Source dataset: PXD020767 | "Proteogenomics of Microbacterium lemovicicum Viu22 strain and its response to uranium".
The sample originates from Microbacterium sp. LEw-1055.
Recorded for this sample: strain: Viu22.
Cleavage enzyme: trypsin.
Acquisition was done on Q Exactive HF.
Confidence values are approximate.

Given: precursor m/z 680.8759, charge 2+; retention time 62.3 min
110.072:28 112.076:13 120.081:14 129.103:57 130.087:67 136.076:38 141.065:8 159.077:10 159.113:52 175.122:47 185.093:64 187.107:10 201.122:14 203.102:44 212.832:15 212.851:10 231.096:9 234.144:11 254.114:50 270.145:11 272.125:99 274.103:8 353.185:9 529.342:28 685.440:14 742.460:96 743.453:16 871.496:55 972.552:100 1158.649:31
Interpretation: TTSVTEGGVAAVLR
Estimated probability: 99%
Runners-up: none
Monoisotopic mass: 1359.7358 Da; Precursor error: +1.1 ppm; Share of listed intensity explained: 64%; Backbone bonds with an ion: 7 of 13; Observed mass: 1359.737 Da
Fragment annotation:
110.072 28 ?
112.076 13 ?
120.081 14 ?
129.103 57 ?
130.087 67 ?
136.076 38 ?
141.065 8 ?
159.077 10 ?
159.113 52 int(SV-CO)
175.122 47 y1
185.093 64 b2-H2O
187.107 10 int(SV)
201.122 14 int(VT)
203.102 44 b2
212.832 15 ?
212.851 10 ?
231.096 9 int(TE)
234.144 11 ?
254.114 50 ?
270.145 11 ?
272.125 99 b3-H2O
274.103 8 ?
353.185 9 ?
529.342 28 y5
685.440 14 y7
742.460 96 y8
743.453 16 ?
871.496 55 y9
972.552 100 y10
1158.649 31 y12